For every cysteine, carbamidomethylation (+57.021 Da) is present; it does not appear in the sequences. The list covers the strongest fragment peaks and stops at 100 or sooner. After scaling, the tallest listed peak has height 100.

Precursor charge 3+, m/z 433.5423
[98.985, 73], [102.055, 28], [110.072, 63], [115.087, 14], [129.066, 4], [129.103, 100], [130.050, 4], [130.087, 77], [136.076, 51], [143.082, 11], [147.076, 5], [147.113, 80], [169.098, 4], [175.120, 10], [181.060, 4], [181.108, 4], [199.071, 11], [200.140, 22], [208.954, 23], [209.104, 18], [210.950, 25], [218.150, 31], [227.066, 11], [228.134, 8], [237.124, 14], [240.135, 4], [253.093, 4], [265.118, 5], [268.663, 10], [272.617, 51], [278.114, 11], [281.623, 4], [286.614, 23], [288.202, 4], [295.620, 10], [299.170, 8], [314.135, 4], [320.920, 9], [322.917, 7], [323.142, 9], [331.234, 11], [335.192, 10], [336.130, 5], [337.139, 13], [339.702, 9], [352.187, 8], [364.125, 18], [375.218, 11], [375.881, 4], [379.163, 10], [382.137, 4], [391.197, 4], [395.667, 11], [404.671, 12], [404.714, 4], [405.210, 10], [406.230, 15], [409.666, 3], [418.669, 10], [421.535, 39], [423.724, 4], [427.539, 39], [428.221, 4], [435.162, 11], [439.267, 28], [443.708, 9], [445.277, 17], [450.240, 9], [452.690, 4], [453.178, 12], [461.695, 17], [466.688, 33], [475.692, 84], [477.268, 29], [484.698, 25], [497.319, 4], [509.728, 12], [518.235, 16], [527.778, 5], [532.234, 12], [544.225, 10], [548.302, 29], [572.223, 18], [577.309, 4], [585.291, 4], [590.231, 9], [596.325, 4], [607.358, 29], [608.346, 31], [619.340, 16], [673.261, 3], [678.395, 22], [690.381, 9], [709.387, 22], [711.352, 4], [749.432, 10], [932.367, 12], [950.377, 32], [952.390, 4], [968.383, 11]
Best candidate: EDHAHTYNIAK [0.99]
Modified residues: none | Chemical formula: C56H83N17O19 | Calculated mass: 1297.6051 Da | Error: -0.0 ppm | Matched intensity: 58% | Bond coverage: 10 of 10 | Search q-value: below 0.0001 | Protein: Aromatic amino acid beta-eliminating lyase/threonine aldolase domain-containing protein (NEZAVI_LOCUS5168, A0A9P0EC93) | Precursor neutral mass: 1297.605 Da | Stretches of unproven order: none
Fragment assignments:
102.055  a1
110.072  Imm-H
129.103  y1-H2O
130.087  y1-NH3
136.076  Imm-Y
147.113  y1
181.108  internal HA-CO
200.140  y2-H2O
209.104  internal HA
218.150  y2
227.066  b2-H2O
228.134  internal NI
237.124  internal TY-CO
253.093  internal DH
265.118  internal TY
278.114  internal YN
286.614  b5-H2O^2
295.620  b5^2
299.170  internal NIA
331.234  y3
337.139  b6-H2O^2
352.187  y9^3
364.125  b3-H2O
379.163  internal TYN
382.137  b3
391.197  internal YNI
418.669  b7-H2O^2
423.724  y7^2
427.539  p-H2O^3
435.162  b4-H2O
445.277  y4
450.240  y8-H2O^2
453.178  b4
475.692  b8-H2O^2
484.698  b8^2
527.778  y9^2
532.234  b9-H2O^2
572.223  b5-H2O
585.291  y10^2
590.231  b5
608.346  y5
673.261  b6-H2O
709.387  y6
950.377  b8-H2O
968.383  b8

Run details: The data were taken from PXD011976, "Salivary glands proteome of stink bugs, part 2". The sample is from Nezara viridula. The sample: material: salivary glands; sex and stage: mature female; extract: soluble protein extract, trypsin digest. Proteins were proteolysed with trypsin. Measured on Q Exactive Plus.